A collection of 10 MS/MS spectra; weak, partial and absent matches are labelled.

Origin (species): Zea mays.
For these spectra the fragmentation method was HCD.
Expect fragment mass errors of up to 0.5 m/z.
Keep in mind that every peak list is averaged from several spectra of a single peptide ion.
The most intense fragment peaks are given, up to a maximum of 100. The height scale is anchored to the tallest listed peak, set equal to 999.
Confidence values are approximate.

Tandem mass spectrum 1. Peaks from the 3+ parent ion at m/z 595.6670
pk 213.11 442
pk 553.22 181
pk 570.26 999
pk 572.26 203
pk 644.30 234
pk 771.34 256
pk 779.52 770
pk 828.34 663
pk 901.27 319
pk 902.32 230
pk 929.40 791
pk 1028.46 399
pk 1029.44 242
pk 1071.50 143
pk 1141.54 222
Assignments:
- b2, 213.11
- y5-NH3, 553.22
- y5, 570.26
- b7, 644.30
- y7, 771.34
- y8, 828.34
- y9, 929.40
- y10, 1028.46
- y10 isotope, 1029.44
- y11, 1141.54
Best match: LVSGSTVIVTGSNPQLGR, strong, 90%

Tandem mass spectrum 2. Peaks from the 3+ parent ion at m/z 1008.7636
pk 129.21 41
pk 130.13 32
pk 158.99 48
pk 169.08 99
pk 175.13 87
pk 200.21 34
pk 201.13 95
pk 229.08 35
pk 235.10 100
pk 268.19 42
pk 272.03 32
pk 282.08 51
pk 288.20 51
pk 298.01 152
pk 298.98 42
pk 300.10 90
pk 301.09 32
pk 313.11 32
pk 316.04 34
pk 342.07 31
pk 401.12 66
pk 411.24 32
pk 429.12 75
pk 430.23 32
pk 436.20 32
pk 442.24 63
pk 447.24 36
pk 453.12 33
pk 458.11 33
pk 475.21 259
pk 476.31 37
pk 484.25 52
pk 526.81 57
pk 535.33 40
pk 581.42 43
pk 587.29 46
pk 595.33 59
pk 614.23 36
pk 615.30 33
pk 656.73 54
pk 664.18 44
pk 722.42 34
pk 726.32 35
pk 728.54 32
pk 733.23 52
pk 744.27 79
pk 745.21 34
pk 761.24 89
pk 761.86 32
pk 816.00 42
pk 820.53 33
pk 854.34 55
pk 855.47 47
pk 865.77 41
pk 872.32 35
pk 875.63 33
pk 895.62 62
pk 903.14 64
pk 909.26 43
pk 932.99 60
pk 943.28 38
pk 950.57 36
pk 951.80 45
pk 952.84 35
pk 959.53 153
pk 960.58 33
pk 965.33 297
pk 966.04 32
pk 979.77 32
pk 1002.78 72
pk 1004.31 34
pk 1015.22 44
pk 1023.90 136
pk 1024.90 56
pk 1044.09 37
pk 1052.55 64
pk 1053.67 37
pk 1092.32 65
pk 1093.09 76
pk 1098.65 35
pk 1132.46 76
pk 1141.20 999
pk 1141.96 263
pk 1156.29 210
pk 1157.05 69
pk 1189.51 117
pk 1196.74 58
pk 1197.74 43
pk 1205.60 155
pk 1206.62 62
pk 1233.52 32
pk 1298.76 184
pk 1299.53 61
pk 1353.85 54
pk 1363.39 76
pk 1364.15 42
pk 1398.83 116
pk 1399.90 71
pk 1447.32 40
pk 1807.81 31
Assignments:
- imm. W, 158.99
- y1, 175.13
- a2, 201.13
- b2, 229.08
- a3, 272.03
- b3-H2O, 282.08
- b3, 300.10
- a4, 401.12
- b4, 429.12
- y3, 475.21
- y3 isotope, 476.31
- y11^2+, 722.42
- b6-H2O, 726.32
- b6, 744.27
- b6 isotope, 745.21
- y17^3+, 761.24
- y14^2+, 959.53
- y22^3+, 965.33
- y15^2+, 1023.90
- y17^2+, 1141.20
- y18^2+, 1205.60
- y19^2+, 1298.76
- y21^2+, 1398.83
- y22^2+, 1447.32
Best match: MPAEWEPHEQC(+57.02)WMGWPERPDNWR, very strong, 99%

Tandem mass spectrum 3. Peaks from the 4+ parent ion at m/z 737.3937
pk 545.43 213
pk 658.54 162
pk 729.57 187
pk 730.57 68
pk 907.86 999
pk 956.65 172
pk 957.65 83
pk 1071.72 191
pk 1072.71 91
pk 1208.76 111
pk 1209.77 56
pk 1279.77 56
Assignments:
- y5, 545.43
- y6, 658.54
- y7, 729.57
- y7 isotope, 730.57
- y25^3+, 907.86
- y9, 956.65
- y9 isotope, 957.65
- y10, 1071.72
- y10 isotope, 1072.71
- y11, 1208.76
- y11 isotope, 1209.77
- y12, 1279.77
Best match: LLDEELDRVVEEGVAAHDNLAIGTVIR, strong, 90%

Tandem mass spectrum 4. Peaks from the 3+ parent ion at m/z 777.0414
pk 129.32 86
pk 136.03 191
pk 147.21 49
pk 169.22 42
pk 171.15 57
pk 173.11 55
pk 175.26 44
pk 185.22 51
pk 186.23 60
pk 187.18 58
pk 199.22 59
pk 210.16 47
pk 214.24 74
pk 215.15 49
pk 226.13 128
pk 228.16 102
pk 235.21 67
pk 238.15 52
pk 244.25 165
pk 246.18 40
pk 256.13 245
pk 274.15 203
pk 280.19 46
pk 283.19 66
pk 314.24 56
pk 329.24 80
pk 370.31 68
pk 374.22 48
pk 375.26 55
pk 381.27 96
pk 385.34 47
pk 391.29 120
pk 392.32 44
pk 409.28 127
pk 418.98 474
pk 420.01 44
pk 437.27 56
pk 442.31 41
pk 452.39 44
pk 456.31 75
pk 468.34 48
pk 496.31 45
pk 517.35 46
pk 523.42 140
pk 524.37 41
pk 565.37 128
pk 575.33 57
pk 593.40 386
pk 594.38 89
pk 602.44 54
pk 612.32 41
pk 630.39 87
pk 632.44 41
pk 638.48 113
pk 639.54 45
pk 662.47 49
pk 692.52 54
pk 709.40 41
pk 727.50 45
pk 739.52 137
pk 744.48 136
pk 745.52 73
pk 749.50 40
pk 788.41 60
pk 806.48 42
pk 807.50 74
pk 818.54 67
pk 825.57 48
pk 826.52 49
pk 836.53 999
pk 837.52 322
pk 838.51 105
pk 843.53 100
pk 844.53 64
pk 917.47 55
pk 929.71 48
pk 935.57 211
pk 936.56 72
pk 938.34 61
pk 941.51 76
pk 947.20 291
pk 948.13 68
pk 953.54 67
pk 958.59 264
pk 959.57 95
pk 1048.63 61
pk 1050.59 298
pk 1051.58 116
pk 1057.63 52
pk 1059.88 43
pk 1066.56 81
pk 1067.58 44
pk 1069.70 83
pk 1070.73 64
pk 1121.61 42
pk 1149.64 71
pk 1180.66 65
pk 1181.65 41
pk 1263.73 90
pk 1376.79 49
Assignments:
- imm. Y, 136.03
- y1, 147.21
- b2, 173.11
- y2-H2O, 226.13
- y2, 244.25
- a3, 246.18
- b3-H2O, 256.13
- b3, 274.15
- y7^2+, 370.31
- y3, 381.27
- a4, 409.28
- y8^2+, 418.98
- b4, 437.27
- y4, 452.39
- y5, 523.42
- y5 isotope, 524.37
- y11^2+, 575.33
- y17-H2O^3+, 593.40
- y12^2+, 632.44
- y6, 638.48
- y6 isotope, 639.54
- b6, 662.47
- y7, 739.52
- b8-H2O, 788.41
- y8-H2O, 818.54
- y8, 836.53
- y8 isotope, 837.52
- y9, 935.57
- y9 isotope, 936.56
- y18^2+, 947.20
- b9, 953.54
- b10-H2O, 1048.63
- y10, 1050.59
- y10 isotope, 1051.58
- b10, 1066.56
- b10 isotope, 1067.58
- y11, 1149.64
- b11, 1180.66
- b11 isotope, 1181.65
- y12, 1263.73
- y13, 1376.79
Best match: N(+0.98)GTYPQGSFLNVDVPTDAAHPK, very strong, 99%

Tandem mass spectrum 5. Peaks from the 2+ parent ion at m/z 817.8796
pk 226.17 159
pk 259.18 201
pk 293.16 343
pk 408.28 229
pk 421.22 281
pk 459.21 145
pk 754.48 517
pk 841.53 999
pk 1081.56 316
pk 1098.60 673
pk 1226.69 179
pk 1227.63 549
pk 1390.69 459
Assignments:
- b3, 408.28
- y7^2+, 421.22
- y6, 754.48
- y7, 841.53
- y9-NH3, 1081.56
- y9, 1098.60
- y10, 1227.63
- y11, 1390.69
Best match: LMYEQESGLFDFR, strong, 90%

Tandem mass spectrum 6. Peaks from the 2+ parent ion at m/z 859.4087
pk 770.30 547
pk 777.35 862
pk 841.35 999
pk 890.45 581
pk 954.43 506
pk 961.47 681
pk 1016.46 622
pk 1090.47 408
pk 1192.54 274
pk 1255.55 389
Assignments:
- y6, 770.30
- y7, 841.35
- y8, 954.43
- b11-H2O, 1192.54
- y11, 1255.55
Best match: LGYETEALAVYDAM(+15.99)R, strong, 90%

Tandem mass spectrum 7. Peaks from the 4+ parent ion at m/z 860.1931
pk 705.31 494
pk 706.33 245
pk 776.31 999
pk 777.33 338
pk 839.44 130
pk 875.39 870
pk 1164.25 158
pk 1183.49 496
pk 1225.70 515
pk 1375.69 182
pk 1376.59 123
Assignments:
- y6, 705.31
- y6 isotope, 706.33
- y7, 776.31
- y7 isotope, 777.33
- y8, 875.39
- y23^2+, 1164.25
- b25^2+, 1225.70
- y14, 1375.69
- y14 isotope, 1376.59
Best match: PVSTAVEGLEKPSEKPTQAIGTGDGIVAQNNSSR, weak, 60%

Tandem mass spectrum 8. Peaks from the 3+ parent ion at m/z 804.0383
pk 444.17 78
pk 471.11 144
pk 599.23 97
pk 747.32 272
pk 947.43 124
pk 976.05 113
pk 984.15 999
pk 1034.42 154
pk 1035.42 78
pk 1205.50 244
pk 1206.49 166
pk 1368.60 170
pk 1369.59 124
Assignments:
- b4, 444.17
- y6, 747.32
- y8, 947.43
- y17^2+, 984.15
- y9, 1034.42
- y9 isotope, 1035.42
- y11 or b10, 1205.50
- y12, 1368.60
- y12 isotope, 1369.59
Best match: QTDVPEEDKYGNSTVVENTER, strong, 90%

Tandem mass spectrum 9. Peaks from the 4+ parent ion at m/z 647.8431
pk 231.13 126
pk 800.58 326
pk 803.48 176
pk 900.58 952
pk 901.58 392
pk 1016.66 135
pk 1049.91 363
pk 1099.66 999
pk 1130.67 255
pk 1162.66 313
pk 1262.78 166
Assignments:
- y6, 800.58
- y18^2+, 1049.91
- y9, 1099.66
- b10, 1130.67
Best match: LDDFVASRPELFVIEGDFIHLR, weak, 60%

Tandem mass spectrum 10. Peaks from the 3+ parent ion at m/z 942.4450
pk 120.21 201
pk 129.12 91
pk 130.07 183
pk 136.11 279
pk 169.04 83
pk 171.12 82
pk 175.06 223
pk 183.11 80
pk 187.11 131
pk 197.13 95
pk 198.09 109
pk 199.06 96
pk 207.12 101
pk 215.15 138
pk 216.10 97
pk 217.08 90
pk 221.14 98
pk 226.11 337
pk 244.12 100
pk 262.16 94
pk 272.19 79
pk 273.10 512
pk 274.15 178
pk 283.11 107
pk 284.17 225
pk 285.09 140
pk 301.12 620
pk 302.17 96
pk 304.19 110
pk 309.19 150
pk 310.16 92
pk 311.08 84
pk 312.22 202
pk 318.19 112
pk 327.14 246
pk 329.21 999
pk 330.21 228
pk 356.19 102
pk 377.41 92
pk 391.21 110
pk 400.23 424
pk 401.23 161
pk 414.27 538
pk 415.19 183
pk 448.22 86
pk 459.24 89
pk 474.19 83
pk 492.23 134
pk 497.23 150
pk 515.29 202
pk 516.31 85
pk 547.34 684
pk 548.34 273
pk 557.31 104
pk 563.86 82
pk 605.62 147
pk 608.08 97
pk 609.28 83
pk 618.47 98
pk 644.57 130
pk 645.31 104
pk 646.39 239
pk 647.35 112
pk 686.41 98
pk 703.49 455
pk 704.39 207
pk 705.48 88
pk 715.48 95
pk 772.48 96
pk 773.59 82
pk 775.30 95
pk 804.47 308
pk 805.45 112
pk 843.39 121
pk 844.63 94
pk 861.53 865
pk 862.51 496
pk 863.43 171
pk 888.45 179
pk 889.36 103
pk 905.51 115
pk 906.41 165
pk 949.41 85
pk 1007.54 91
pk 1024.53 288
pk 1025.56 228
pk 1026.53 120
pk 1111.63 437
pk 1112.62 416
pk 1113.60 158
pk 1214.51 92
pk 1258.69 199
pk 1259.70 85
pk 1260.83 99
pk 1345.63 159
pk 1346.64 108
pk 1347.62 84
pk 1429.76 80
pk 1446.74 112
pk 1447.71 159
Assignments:
- imm. F, 120.21
- imm. Y, 136.11
- y1, 175.06
- y2-NH3, 215.15
- a2, 273.10
- b2-H2O, 283.11
- b2-NH3, 284.17
- b2, 301.12
- y3-NH3, 312.22
- y3, 329.21
- y4, 400.23
- y4 isotope, 401.23
- b3, 414.27
- b3 isotope, 415.19
- b4-H2O, 497.23
- b4, 515.29
- b4 isotope, 516.31
- y5, 547.34
- y5 isotope, 548.34
- b5-NH3, 645.31
- y6, 646.39
- y6 isotope, 647.35
- y7-NH3, 686.41
- y7, 703.49
- y7 isotope, 704.39
- y8, 804.47
- y8 isotope, 805.45
- y9, 861.53
- y9 isotope, 862.51
- b7-H2O, 888.45
- b7, 906.41
- y10-NH3, 1007.54
- y10, 1024.53
- y10 isotope, 1025.56
- y11, 1111.63
- y12, 1258.69
- y12 isotope, 1259.70
- y13, 1345.63
- y13 isotope, 1346.64
- y14-NH3, 1429.76
- y14, 1446.74
Best match: NWLTFN(+0.98)EPQTFTSFSYGTGVFAPGR, moderate, 80% / NWLTFNEPQ(+0.98)TFTSFSYGTGVFAPGR, very weak, 20%
Same sequence; the site is what is uncertain.